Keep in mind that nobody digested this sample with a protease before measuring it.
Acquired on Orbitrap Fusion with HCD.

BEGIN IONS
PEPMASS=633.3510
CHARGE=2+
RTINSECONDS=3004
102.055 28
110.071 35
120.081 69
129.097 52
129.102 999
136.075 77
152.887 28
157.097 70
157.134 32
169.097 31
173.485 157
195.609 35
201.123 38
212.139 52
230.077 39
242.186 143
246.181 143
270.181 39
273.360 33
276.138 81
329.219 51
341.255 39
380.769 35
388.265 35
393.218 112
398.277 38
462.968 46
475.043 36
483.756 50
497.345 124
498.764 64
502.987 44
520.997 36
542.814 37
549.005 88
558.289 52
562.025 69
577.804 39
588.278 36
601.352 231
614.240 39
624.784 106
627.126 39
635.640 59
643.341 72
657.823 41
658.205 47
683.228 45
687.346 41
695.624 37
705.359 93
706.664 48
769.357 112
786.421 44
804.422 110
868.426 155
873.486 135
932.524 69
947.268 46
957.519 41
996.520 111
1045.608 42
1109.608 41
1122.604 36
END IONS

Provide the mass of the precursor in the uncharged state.
1264.687 Da. Working: subtract the proton mass 1.00728 from the m/z, then multiply by 2.

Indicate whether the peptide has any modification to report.
Yes, the following: oxidation on M9.

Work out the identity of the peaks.
246.181 [y2+ +KV] | 393.218 [y3+ +M(ox)] | 769.357 [y6+ +FND] | 868.426 [y7+ +V] | 996.520 [y8+ +K] | 498.764 [y8++] | 1109.608 [y9+ +I] | 157.097 [b2+ +GV] | 270.181 [b3+ +I] | 398.277 [b4+ +K] | 497.345 [b5+ +V] | 873.486 [b8+ +FND] | 329.219 [y3-CH4SO+] | 558.289 [y5-CH4SO+] | 705.359 [y6-CH4SO+] | 804.422 [y7-CH4SO+] | 932.524 [y8-CH4SO+] | 1045.608 [y9-CH4SO+] | 129.102 [a2+] | 242.186 [a3+] | 601.352 [p-CH4SO++] | 230.077 [ND internal] | 276.138 [M(ox)K internal] | 341.255 [VIK internal] | 120.081 [immonium F]

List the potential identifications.
1) GVIKVFNDM(ox)KV (99%)

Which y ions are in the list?
y2, y3, y6, y7, y8 and y9.

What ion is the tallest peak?
For m/z 129.102, the assignment is a2+: the first 2 residues (GV), charge 1+, minus CO.

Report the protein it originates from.
Cofilin-1 (CFL1, P23528), residues 10 to 20.

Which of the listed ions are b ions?
b2, b3, b4, b5 and b8.